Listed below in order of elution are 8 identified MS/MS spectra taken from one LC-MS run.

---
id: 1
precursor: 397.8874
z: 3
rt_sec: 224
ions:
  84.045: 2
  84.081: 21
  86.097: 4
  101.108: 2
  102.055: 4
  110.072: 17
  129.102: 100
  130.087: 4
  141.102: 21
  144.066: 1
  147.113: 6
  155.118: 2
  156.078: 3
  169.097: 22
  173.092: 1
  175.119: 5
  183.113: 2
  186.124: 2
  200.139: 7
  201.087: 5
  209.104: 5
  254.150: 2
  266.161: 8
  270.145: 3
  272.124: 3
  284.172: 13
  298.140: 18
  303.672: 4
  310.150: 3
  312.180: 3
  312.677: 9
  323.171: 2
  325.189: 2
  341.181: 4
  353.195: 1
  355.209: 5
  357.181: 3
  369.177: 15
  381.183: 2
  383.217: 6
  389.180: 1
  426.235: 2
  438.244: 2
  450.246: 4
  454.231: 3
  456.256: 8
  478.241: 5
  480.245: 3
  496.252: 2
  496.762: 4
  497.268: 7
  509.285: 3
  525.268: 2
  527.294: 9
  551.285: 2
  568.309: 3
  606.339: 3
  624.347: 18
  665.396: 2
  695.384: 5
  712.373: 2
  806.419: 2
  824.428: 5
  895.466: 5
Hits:
* AKPAEAPATAHK (0.99)
Chemical formula: C52H86N16O16
Mass error: -0.3 ppm
Matched intensity: 76%
From protein: Dihydrolipoyllysine-residue succinyltransferase component of 2-oxoglutarate dehydrogenase complex, mitochondrial (Dlst, A0ABK0M337)
Interpreted peaks: 129.102 = y1-H2O, 84.081 = imm(K-NH3), 298.140 = internal-PAE, 624.347 = y6, 110.072 = imm(H), 369.177 = internal-PAEA, 284.172 = y2, 312.677 = y6 2+, 527.294 = y5, 266.161 = y2-H2O, 456.256 = y4, 200.139 = b2, 497.268 = b5, 147.113 = y1, 895.466 = y9, 695.384 = y7, 824.428 = y8, 478.241 = internal-PATAH, 355.209 = y3, 303.672 = y6-H2O 2+, 341.181 = internal-APAT, 102.055 = imm(E), 496.762 = y10 2+, 130.087 = y1-NH3, 509.285 = y5-H2O, 568.309 = b6, 606.339 = y6-H2O, 310.150 = internal-TAH, 270.145 = internal-PAT, 480.245 = b5-NH3, 272.124 = internal-AEA, 183.113 = b2-NH3, 551.285 = b6-NH3, 438.244 = y4-H2O, 101.108 = imm(K), 806.419 = y8-H2O, 84.045 = imm(E-H2O), 426.235 = internal-KPAE

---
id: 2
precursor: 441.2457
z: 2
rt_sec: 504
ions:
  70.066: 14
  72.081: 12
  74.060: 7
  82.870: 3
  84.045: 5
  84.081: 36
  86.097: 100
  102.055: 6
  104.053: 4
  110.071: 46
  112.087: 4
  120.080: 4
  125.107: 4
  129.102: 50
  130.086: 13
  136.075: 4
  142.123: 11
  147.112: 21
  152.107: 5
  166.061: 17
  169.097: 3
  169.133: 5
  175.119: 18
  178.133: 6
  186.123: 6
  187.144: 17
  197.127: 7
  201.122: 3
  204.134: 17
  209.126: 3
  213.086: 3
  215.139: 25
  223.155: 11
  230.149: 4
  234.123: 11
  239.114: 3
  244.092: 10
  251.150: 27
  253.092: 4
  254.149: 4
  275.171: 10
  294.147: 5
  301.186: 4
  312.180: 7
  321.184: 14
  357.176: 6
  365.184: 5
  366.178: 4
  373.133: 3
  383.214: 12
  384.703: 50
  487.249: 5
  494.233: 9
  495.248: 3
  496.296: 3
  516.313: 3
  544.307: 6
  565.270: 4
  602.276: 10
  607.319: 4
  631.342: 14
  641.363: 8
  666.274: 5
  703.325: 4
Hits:
* LHDQLAGK (0.99)
Chemical formula: C38H64N12O12
Mass error: +0.2 ppm
Matched intensity: 59%
From protein: Phosphatidylethanolamine-binding protein 1 (Pebp1, P31044)
Interpreted peaks: 86.097 = imm(L/I), 384.703 = y7 2+, 129.102 = y1-H2O, 110.071 = imm(H), 84.081 = imm(K-NH3), 251.150 = b2, 147.112 = y1, 204.134 = y2, 631.342 = y6, 130.086 = y1-NH3, 223.155 = a2, 275.171 = y3, 244.092 = internal-DQ, 494.233 = b4, 357.176 = internal-DQL, 186.123 = y2-H2O, 84.045 = imm(Q-NH3), 253.092 = internal-HD, 366.178 = b3, 607.319 = b5, 516.313 = y5

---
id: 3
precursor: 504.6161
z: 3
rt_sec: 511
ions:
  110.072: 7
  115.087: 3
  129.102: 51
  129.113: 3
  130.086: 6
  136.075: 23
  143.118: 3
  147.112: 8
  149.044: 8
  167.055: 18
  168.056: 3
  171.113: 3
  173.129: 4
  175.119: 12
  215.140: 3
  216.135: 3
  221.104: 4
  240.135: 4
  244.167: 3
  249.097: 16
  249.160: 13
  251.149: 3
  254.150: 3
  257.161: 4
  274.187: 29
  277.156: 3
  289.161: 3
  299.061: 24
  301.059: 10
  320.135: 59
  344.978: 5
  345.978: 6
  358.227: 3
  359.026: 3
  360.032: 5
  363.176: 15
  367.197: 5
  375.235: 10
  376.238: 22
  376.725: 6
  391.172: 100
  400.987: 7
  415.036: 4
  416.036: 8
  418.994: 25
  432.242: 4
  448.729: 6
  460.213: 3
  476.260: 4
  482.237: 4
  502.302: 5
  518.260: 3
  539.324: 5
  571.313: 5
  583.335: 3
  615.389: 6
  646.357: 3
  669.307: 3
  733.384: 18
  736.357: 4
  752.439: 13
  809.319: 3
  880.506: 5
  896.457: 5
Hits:
* KLEPAYQVNKGHK (0.90)
Chemical formula: C68H110N20O19
Mass error: +0.6 ppm
Matched intensity: 16%
From protein: Myosin-binding protein C, cardiac-type (Mybpc3, P56741)
Interpreted peaks: 129.102 = y1-H2O, 136.075 = imm(Y), 147.112 = y1, 110.072 = imm(H), 130.086 = y1-NH3, 571.313 = y10 2+, 539.324 = b5, 583.335 = y5

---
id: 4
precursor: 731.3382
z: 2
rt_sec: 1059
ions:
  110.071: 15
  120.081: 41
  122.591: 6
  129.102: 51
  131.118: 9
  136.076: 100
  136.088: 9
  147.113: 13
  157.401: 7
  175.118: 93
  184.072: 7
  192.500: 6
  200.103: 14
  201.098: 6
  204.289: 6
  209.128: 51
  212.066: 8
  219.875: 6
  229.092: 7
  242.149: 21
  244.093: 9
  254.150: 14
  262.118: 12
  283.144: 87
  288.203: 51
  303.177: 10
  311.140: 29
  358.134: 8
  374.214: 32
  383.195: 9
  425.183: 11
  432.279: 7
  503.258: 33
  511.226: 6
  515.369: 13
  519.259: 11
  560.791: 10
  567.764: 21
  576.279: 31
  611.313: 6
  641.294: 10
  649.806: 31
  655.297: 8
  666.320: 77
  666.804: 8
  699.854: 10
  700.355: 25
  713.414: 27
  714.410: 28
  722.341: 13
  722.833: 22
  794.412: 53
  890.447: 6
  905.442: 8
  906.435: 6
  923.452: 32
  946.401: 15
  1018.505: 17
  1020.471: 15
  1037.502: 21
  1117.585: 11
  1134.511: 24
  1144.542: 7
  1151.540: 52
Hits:
* YFNNEKYEAQR (0.99)
Chemical formula: C65H92N18O21
Mass error: -4.5 ppm
Matched intensity: 65%
From protein: Iron-sulfur clusters transporter ABCB7, mitochondrial (Abcb7, Q704E8)
Interpreted peaks: 136.076 = imm(Y), 175.118 = y1, 283.144 = a2, 666.320 = y5, 794.412 = y6, 1151.540 = y9, 120.081 = imm(F), 503.258 = y4, 374.214 = y3, 923.452 = y7, 649.806 = y10 2+, 576.279 = y9 2+, 311.140 = b2, 1134.511 = y9-NH3, 722.833 = parent-NH3 2+, 567.764 = y9-NH3 2+, 1037.502 = y8, 1020.471 = y8-NH3, 200.103 = internal-AQ, 722.341 = parent-H2O 2+, 262.118 = internal-FN, 519.259 = y8 2+, 425.183 = b3, 303.177 = y2, 641.294 = y10-NH3 2+, 244.093 = internal-NE, 905.442 = y7-H2O, 358.134 = internal-NNE, 229.092 = internal-NN, 906.435 = y7-NH3, 201.098 = internal-NN-CO

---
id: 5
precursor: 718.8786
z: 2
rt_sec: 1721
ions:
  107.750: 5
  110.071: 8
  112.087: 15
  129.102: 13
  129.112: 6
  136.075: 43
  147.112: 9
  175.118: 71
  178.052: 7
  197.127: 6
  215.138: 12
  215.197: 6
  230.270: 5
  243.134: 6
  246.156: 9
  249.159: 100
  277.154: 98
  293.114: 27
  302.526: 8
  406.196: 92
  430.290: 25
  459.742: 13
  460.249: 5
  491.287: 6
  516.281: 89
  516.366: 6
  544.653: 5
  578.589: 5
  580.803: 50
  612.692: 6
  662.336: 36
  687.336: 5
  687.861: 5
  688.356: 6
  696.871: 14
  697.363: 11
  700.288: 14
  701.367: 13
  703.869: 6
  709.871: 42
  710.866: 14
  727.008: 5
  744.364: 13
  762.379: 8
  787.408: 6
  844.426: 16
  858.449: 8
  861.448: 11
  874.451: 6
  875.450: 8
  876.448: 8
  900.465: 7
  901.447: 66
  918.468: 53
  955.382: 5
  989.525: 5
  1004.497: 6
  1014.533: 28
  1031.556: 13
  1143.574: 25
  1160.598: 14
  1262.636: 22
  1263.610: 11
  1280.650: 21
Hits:
* LYEIGGGTSEVRR (0.99)
Chemical formula: C61H101N19O21
Mass error: +0.5 ppm
Matched intensity: 77%
From protein: Isovaleryl-CoA dehydrogenase, mitochondrial (Ivd, P12007)
Interpreted peaks: 249.159 = a2, 277.154 = b2, 406.196 = b3, 516.281 = y10 2+, 175.118 = y1, 901.447 = y9-NH3, 918.468 = y9, 580.803 = y11 2+, 136.075 = imm(Y), 709.871 = parent-H2O 2+, 662.336 = y12 2+, 1014.533 = y10-NH3, 293.114 = internal-YE, 430.290 = y3, 1143.574 = y11-NH3, 1262.636 = b12, 844.426 = y8-NH3, 112.087 = imm(R-NH3), 1160.598 = y11, 1031.556 = y10, 459.742 = y9 2+, 215.138 = internal-EI-CO, 861.448 = y8, 900.465 = y9-H2O, 243.134 = internal-EI, 129.112 = imm(R), 787.408 = y7-NH3

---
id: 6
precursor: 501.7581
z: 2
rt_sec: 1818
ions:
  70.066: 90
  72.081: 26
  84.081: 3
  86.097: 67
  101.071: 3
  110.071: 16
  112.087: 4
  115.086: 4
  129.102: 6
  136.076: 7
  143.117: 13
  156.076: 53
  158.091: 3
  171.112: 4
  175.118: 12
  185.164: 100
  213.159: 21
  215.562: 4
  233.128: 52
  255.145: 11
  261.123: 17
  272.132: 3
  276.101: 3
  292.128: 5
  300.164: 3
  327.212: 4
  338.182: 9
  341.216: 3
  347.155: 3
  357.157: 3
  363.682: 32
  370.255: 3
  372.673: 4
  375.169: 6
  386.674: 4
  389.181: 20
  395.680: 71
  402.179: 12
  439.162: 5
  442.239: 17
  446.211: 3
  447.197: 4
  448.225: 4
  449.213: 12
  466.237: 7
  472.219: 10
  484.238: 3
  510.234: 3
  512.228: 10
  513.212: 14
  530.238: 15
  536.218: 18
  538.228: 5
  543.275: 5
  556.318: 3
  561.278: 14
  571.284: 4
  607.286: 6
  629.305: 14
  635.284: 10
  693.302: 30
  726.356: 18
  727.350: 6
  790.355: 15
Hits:
* LVPYQM(ox)VH (0.99)
Chemical formula: C46H71N11O12S
Mass error: +1.2 ppm
Matched intensity: 82%
From protein: Cytochrome c oxidase subunit 5B, mitochondrial (Cox5b, P12075)
Interpreted peaks: 185.164 = a2, 70.066 = imm(P), 395.680 = y6 2+, 86.097 = imm(L/I), 156.076 = y1, 233.128 = internal-PY-CO, 363.682 = y6-CH4SO 2+, 693.302 = y5, 72.081 = imm(V), 213.159 = b2, 389.181 = internal-PYQ, 536.218 = internal-PYQM(ox), 726.356 = y6-CH4SO, 261.123 = internal-PY, 110.071 = imm(H), 790.355 = y6, 530.238 = y4, 513.212 = y4-NH3, 629.305 = y5-CH4SO, 402.179 = y3, 255.145 = y2, 635.284 = internal-PYQM(ox)V, 512.228 = y4-H2O, 338.182 = y3-CH4SO, 136.076 = imm(Y), 466.237 = y4-CH4SO, 375.169 = internal-QM(ox)V, 439.162 = internal-YQM(ox), 538.228 = internal-YQM(ox)V, 292.128 = internal-YQ, 347.155 = y5 2+, 276.101 = internal-QM(ox), 101.071 = imm(Q)

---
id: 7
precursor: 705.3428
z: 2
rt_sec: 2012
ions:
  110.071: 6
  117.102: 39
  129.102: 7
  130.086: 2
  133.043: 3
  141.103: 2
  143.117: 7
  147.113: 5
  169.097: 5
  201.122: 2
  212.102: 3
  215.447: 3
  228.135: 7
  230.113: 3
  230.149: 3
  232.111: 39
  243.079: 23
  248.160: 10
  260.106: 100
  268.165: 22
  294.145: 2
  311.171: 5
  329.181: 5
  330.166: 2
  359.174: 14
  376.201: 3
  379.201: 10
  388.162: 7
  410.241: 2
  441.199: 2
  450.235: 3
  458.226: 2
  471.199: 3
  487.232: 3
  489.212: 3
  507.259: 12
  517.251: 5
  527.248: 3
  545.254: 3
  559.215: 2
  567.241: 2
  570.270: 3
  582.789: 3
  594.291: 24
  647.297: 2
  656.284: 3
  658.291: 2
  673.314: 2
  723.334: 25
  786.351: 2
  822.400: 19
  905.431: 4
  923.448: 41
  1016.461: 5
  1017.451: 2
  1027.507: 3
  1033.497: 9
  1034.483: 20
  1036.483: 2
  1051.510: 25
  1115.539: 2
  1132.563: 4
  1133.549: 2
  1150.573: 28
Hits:
* MQVASATTAAPM(ox)SK (0.90)
Chemical formula: C57H100N16O21S2
Mass error: +1.4 ppm
Matched intensity: 53%
From protein: Relaxin-3 receptor 1 (Rxfp3, A6KJS0)
Interpreted peaks: 260.106 = b2, 232.111 = a2, 1150.573 = y12, 1051.510 = y11, 243.079 = b2-NH3, 1034.483 = y11-NH3, 822.400 = y8, 359.174 = b3, 1033.497 = y11-H2O, 129.102 = y1-H2O, 228.135 = internal-QV, 329.181 = internal-VASA, 147.113 = y1, 169.097 = internal-AP, 1132.563 = y12-H2O, 230.113 = internal-ASA, 570.270 = b6-H2O, 212.102 = internal-ASA-H2O, 1133.549 = y12-NH3, 130.086 = y1-NH3, 141.103 = internal-AP-CO

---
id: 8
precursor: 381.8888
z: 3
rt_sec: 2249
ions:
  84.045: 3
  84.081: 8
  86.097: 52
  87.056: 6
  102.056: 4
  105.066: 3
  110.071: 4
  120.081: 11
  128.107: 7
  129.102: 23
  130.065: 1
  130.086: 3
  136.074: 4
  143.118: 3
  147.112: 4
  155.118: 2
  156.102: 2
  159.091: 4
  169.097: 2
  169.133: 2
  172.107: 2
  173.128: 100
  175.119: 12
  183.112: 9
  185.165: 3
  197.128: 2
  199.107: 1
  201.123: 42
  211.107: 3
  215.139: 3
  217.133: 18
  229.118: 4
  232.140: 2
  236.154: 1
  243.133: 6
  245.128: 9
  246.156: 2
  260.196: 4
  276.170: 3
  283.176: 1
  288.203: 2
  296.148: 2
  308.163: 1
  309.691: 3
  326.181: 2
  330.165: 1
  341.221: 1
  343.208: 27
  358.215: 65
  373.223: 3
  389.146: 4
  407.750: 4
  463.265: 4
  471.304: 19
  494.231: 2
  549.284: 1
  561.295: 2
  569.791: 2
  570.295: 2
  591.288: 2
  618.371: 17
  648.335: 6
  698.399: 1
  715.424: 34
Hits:
* SIEVPFKPAR (0.99)
Chemical formula: C53H86N14O14
Mass error: -0.2 ppm
Matched intensity: 82%
From protein: Cytoplasmic aconitate hydratase (Aco1, Q63270)
Interpreted peaks: 173.128 = a2, 358.215 = y6 2+, 86.097 = imm(L/I), 201.123 = b2, 715.424 = y6, 343.208 = y3, 471.304 = y4, 217.133 = internal-PF-CO, 618.371 = y5, 175.119 = y1, 120.081 = imm(F), 183.112 = b2-H2O, 245.128 = internal-PF, 84.081 = imm(K-NH3), 243.133 = internal-IE, 229.118 = internal-EV, 102.056 = imm(E), 463.265 = y8-H2O 2+, 407.750 = y7 2+, 373.223 = internal-PFK, 309.691 = y5 2+, 211.107 = internal-EV-H2O, 215.139 = internal-IE-CO, 276.170 = internal-FK, 84.045 = imm(E-H2O), 326.181 = y3-NH3, 169.133 = internal-VP-CO, 169.097 = internal-PA, 172.107 = y3 2+, 246.156 = y2, 197.128 = internal-VP, 236.154 = y4 2+, 330.165 = b3, 698.399 = y6-NH3

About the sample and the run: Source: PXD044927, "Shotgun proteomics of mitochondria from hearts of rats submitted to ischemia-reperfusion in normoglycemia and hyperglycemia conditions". Species: Rattus norvegicus. Study of how hyperglycemia affects heart sensitivity to ischemia-reperfusion. Isolated rat hearts were perfused ex vivo with normoglycemic or hyperglycemic Krebs-Henseleit buffer and submitted to ischemia-reperfusion, and cardiac mitochondria were analysed by label-free shotgun proteomics. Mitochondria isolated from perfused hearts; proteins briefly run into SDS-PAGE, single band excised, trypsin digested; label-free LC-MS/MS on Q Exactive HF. Conditions of this sample: material: cardiac mitochondria; treatment: ex vivo ischemia-reperfusion; medium: hyperglycemic Krebs-Henseleit buffer. Proteins were subjected to digestion with trypsin. Instrument = Q Exactive HF.